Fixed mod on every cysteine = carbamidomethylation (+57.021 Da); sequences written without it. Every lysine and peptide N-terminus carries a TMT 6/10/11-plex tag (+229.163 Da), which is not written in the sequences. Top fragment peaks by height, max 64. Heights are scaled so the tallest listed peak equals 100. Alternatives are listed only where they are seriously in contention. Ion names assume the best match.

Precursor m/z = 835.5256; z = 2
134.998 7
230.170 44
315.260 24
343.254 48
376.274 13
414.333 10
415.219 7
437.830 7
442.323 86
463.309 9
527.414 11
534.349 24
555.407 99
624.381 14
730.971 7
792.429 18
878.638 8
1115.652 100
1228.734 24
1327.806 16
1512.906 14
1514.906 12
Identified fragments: 230.17: cleaved tag; 315.26: a1; 343.25: b1; 376.27: y1; 414.33: a2; 442.32: b2; 463.31: y2; 527.41: a3; 534.35: y3; 555.41: b3; 792.43: y5; 1115.65: y8; 1228.73: y9; 1327.81: y10
Best candidate: IVIPLIEEASK
Confidence in the match: almost certain
Modifications: only the fixed ones
Elemental formula: C72[13C]8H138N14[15N]2O21
Calculated mass: 1669.0432 Da
Backbone bonds with an ion: 7 of 10
Protein: Dual specificity calcium/calmodulin-dependent 3',5'-cyclic nucleotide phosphodiesterase 1A (Pde1a, Q61481)
Protein's organism: Mus musculus
Observed mass: 1669.037 Da
Residues the ladder does not order: P4-I6

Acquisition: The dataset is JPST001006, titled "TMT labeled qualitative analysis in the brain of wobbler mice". Taxonomy: Mus musculus. Conditions of this sample: material: brain; tmt mix: wobbler and wild type; fraction: 5. Peptides were produced with trypsin as the protease. For these measurements the instrument was Q Exactive.